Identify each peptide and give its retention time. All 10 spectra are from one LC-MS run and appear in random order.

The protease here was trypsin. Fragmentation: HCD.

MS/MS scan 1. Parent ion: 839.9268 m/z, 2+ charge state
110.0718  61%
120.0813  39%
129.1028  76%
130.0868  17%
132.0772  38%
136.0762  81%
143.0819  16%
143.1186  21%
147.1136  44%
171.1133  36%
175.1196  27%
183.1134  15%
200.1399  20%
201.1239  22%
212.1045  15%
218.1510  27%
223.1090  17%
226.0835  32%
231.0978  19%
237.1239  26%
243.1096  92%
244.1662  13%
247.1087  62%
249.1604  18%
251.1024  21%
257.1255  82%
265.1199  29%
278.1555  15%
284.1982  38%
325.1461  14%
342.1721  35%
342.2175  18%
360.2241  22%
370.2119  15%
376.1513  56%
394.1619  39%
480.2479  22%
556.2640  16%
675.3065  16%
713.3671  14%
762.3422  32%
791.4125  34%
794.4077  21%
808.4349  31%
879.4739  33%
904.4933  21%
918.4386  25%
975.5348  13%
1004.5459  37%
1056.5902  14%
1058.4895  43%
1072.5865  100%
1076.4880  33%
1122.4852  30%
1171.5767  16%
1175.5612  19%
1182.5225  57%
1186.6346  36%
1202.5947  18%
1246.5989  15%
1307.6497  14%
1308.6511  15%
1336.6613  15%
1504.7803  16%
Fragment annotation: 147.1136: y1; 218.1510: y2; 360.2241: y4; 791.4125: y8; 904.4933: y9; 975.5348: y10; 1072.5865: y11; 1186.6346: y12; 265.1199: b2; 394.1619: b3; 129.1028: y1-H2O; 130.0868: y1-NH3; 200.1399: y2-H2O; 201.1239: y2-NH3; 342.2175: y4-H2O; 247.1087: b2-H2O; 376.1513: b3-H2O; 237.1239: a2; 136.0762: imm Y
Ranking: {"YTEVNPALSNMVAAAK": "confident"}
Eluted at 46.6 min

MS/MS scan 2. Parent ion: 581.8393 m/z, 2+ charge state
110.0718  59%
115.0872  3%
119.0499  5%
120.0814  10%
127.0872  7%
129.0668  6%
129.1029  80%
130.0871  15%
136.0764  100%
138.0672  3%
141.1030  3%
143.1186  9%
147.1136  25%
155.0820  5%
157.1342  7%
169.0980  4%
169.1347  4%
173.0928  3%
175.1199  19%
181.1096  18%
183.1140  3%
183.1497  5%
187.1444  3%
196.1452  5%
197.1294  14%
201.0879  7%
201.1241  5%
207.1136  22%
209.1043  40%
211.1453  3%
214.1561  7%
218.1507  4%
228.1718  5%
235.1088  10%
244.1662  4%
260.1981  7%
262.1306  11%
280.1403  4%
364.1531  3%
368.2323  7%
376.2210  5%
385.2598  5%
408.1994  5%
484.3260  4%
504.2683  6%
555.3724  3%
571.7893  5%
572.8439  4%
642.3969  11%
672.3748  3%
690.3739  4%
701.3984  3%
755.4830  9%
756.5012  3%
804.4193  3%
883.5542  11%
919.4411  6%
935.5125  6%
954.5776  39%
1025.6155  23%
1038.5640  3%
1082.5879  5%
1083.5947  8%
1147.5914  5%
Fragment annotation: 175.1199: y1; 385.2598: y3; 642.3969: y6; 755.4830: y7; 954.5776: y9; 1025.6155: y10; 209.1043: b2; 280.1403: b3; 408.1994: b4; 368.2323: y3-NH3; 262.1306: b3-H2O; 181.1096: a2; 110.0718: imm H
Ranking: {"HAAQLSGIPLR": "confident"}
Eluted at 25.8 min

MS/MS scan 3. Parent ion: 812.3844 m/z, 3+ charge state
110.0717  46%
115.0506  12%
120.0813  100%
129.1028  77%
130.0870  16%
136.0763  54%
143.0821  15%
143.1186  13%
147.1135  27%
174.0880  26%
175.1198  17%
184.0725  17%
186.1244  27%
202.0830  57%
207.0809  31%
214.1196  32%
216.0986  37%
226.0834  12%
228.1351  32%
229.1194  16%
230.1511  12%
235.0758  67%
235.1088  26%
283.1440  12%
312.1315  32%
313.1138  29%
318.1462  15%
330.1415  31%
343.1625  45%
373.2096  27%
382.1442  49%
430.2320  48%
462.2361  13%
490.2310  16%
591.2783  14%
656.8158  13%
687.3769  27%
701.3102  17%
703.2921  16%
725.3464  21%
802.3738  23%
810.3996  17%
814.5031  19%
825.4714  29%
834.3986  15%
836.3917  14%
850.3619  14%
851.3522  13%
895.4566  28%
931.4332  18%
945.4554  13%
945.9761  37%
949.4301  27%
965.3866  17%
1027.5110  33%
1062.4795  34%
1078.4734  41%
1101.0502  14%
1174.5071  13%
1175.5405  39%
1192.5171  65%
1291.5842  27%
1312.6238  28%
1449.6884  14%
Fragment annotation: 147.1135: y1; 373.2096: y3; 430.2320: y4; 687.3769: y7; 931.4332: y9; 1062.4795: y10; 1312.6238: y12; 656.8158: y12++; 1449.6884: y13; 725.3464: y13++; 810.3996: y15++; 895.4566: y17++; 945.9761: y18++; 1027.5110: y19++; 1101.0502: y20++; 235.0758: b2; 382.1442: b3; 129.1028: y1-H2O; 130.0870: y1-NH3; 318.1462: b3-CH4SO; 207.0809: a2; 228.1351: GIG internal; 235.1088: SF internal; 110.0717: imm H; 120.0813: imm F; 136.0763: imm Y
Ranking: {"M(ox)SFYTGIGIHHLMEDGSLGPEK": "confident"}
Eluted at 46.3 min

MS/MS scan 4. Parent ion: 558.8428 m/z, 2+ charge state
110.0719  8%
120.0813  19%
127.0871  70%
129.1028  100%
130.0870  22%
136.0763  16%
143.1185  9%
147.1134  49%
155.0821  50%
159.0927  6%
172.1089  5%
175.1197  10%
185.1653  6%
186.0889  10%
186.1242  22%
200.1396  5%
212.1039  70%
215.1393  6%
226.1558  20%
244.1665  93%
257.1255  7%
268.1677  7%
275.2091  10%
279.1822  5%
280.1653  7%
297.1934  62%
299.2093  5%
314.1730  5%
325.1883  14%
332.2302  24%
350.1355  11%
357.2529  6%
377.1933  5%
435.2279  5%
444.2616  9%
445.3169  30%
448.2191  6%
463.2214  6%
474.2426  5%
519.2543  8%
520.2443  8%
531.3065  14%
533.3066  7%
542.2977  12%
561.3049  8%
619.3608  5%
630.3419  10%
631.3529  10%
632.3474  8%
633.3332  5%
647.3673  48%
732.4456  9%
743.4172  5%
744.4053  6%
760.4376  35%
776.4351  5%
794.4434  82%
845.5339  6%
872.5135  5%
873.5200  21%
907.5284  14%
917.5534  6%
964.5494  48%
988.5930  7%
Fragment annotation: 147.1134: y1; 244.1665: y2; 357.2529: y3; 917.5534: y9; 988.5930: y10; 200.1396: b2; 760.4376: b8; 873.5200: b9; 129.1028: y1-H2O; 130.0870: y1-NH3; 226.1558: y2-H2O; 743.4172: b8-NH3; 732.4456: a8; 186.0889: AGG internal; 136.0763: imm Y
Ranking: {"KAGGYGLIIPK": "confident"}
Further peaks fit a co-eluting peptide: GPGLFSDIGKK [z=2] - 155.0821: b2; 212.1039: b3; 275.2091: y2; 325.1883: b4; 332.2302: y3; 445.3169: y4; 794.4434: y7; 907.5284: y8; 964.5494: y9
Eluted at 27.5 min

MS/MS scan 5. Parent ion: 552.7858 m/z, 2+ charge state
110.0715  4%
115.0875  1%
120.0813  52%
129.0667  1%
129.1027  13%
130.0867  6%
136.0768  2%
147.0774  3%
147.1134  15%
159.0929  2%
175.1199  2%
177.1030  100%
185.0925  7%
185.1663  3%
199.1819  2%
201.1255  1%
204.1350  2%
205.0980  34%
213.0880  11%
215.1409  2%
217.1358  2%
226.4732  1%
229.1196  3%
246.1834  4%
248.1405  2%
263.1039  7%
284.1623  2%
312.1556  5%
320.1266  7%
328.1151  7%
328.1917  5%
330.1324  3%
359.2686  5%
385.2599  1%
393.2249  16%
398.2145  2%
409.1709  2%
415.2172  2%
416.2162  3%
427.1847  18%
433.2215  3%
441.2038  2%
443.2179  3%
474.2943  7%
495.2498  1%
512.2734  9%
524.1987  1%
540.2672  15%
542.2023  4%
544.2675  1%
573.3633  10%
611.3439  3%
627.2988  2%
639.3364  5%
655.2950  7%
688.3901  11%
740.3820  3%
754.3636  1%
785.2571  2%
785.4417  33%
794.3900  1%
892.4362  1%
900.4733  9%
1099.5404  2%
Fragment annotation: 147.1134: y1; 246.1834: y2; 359.2686: y3; 474.2943: y4; 573.3633: y5; 688.3901: y6; 785.4417: y7; 393.2249: y7++; 900.4733: y8; 205.0980: b2; 320.1266: b3; 129.1027: y1-H2O; 130.0867: y1-NH3; 177.1030: a2; 544.2675: prec-NH3++; 185.0925: DP-CO internal; 201.1255: DL-CO internal; 213.0880: DP internal; 229.1196: DL internal; 263.1039: FD internal; 312.1556: PDV internal; 328.1151: DPD internal; 330.1324: DVD internal; 427.1847: DPDV internal; 443.2179: DVDL internal; 540.2672: PDVDL internal; 639.3364: PDVDLV internal; 120.0813: imm F
Ranking: {"GFDPDVDLVK": "probable"}
Eluted at 45.7 min

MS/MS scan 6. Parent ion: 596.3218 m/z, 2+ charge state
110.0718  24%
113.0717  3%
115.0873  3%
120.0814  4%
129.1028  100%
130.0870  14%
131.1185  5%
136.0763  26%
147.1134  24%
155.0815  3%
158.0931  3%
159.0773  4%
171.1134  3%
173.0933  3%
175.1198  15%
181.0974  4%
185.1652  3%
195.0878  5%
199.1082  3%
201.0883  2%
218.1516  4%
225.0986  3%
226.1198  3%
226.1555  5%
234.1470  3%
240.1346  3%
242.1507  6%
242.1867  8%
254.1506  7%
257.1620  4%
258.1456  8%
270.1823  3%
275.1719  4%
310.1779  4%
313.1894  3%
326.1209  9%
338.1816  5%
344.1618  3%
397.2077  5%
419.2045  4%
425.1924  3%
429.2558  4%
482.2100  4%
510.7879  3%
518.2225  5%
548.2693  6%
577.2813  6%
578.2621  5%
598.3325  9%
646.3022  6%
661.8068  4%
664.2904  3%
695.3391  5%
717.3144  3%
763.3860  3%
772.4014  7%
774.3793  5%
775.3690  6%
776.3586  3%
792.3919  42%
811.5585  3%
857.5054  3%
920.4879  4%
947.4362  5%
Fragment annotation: 147.1134: y1; 275.1719: y2; 548.2693: y5; 695.3391: y6; 792.3919: y7; 920.4879: y8; 159.0773: b2; 129.1028: y1-H2O; 130.0870: y1-NH3; 257.1620: y2-H2O; 258.1456: y2-NH3; 774.3793: y7-H2O; 775.3690: y7-NH3; 254.1506: b3-H2O; 120.0814: imm F
Ranking: {"GTLKPFGSEQK": "confident"}
Eluted at 15.0 min

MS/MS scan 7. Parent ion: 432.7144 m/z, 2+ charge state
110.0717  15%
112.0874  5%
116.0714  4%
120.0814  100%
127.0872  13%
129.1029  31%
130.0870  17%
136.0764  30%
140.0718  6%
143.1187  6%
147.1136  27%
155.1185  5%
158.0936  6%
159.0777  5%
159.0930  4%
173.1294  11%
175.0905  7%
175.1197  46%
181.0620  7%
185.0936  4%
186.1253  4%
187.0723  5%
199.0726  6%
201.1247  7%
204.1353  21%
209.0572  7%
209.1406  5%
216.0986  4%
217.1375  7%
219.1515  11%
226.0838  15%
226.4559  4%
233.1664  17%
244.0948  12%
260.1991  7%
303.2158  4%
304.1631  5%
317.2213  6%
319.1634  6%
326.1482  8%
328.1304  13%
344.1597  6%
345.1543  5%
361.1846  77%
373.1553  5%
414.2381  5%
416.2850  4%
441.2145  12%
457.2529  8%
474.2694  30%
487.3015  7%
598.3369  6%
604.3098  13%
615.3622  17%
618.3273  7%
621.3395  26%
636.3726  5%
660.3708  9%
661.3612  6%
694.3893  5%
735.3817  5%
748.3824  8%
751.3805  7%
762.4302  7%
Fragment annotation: 175.1197: y1; 304.1631: y2; 361.1846: y3; 474.2694: y4; 621.3395: y5; 735.3817: y6; 244.0948: b2; 158.0936: y1-NH3; 344.1597: y3-NH3; 604.3098: y5-NH3; 226.0838: b2-H2O; 373.1553: b3-H2O; 216.0986: a2; 159.0777: GE-CO internal; 187.0723: GE internal; 112.0874: imm R-NH3; 120.0814: imm F
Ranking: {"ENFIGER": "confident"}
Eluted at 21.2 min

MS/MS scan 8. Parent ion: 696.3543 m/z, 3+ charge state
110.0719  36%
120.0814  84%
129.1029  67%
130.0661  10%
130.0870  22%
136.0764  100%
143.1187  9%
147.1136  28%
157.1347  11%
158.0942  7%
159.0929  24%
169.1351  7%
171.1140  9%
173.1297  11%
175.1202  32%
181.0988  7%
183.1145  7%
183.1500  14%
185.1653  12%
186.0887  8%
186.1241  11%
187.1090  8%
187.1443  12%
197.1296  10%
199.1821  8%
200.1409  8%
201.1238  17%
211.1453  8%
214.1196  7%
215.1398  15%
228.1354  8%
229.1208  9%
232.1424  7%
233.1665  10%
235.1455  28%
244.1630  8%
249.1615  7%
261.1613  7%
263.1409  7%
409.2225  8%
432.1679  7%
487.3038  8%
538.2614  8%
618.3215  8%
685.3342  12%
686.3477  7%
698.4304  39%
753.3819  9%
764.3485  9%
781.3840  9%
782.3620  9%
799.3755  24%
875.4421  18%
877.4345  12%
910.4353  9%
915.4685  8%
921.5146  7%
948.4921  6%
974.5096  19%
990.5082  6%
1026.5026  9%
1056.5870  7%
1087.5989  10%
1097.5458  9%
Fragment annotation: 175.1202: y1; 409.2225: y3; 538.2614: y4; 685.3342: y5; 799.3755: y6; 1026.5026: y8; 1097.5458: y9; 764.3485: b6; 877.4345: b7; 990.5082: b8; 875.4421: b15++; 158.0942: y1-NH3; 120.0814: imm F; 136.0764: imm Y
Ranking: {"YKEDIDLLANLNFEAYR": "confident"}
Eluted at 65.1 min

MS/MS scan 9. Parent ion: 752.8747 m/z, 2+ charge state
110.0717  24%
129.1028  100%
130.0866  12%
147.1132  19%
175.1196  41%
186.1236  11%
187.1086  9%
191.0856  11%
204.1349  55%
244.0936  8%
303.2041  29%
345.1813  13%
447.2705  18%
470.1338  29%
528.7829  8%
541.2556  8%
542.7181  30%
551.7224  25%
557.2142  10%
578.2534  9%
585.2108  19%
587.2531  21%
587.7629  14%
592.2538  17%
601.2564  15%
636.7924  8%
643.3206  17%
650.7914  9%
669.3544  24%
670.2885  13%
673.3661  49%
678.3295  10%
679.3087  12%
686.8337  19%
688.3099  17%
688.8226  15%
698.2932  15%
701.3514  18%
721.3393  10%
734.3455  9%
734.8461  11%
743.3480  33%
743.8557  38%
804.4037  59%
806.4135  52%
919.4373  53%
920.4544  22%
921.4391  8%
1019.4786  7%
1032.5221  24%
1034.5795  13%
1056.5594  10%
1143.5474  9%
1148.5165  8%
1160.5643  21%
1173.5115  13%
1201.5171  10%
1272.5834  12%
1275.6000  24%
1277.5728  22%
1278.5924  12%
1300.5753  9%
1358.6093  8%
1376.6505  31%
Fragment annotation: 175.1196: y1; 447.2705: y4; 673.3661: y6; 804.4037: y7; 919.4373: y8; 1032.5221: y9; 1160.5643: y10; 1275.6000: y11; 1376.6505: y12; 688.8226: y12++; 345.1813: b3; 701.3514: b6; 1143.5474: y10-NH3
Ranking: {"KTDQLDMPEGSKR": "confident"}
Eluted at 12.9 min

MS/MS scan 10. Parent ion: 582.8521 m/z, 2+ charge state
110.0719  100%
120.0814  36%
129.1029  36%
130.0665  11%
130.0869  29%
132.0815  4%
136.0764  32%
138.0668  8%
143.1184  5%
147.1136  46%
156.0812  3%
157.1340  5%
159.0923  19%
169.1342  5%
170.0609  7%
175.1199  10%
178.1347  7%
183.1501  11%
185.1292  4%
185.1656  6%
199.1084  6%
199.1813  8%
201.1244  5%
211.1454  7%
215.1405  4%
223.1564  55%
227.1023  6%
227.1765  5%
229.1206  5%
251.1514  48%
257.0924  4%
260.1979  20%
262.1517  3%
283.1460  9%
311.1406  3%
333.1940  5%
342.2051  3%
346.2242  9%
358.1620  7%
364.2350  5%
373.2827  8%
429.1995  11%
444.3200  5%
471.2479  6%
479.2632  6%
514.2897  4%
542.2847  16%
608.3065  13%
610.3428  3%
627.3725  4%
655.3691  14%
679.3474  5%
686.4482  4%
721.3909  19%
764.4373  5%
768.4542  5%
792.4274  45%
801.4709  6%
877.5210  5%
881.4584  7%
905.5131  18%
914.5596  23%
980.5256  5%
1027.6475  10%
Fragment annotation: 147.1136: y1; 260.1979: y2; 373.2827: y3; 444.3200: y4; 686.4482: y6; 801.4709: y7; 914.5596: y8; 1027.6475: y9; 251.1514: b2; 364.2350: b3; 479.2632: b4; 608.3065: b5; 721.3909: b6; 792.4274: b7; 905.5131: b8; 129.1029: y1-H2O; 130.0869: y1-NH3; 346.2242: b3-H2O; 223.1564: a2; 764.4373: a7; 877.5210: a8; 157.1340: LA-CO internal; 185.1292: LA internal; 199.1813: LI-CO internal; 201.1244: ID-CO internal; 227.1765: LI internal; 229.1206: ID internal; 342.2051: LID internal; 358.1620: IDE internal; 429.1995: DELA internal; 471.2479: LIDE internal; 110.0719: imm H
Ranking: {"HLIDELALIK": "confident"}
Eluted at 56.0 min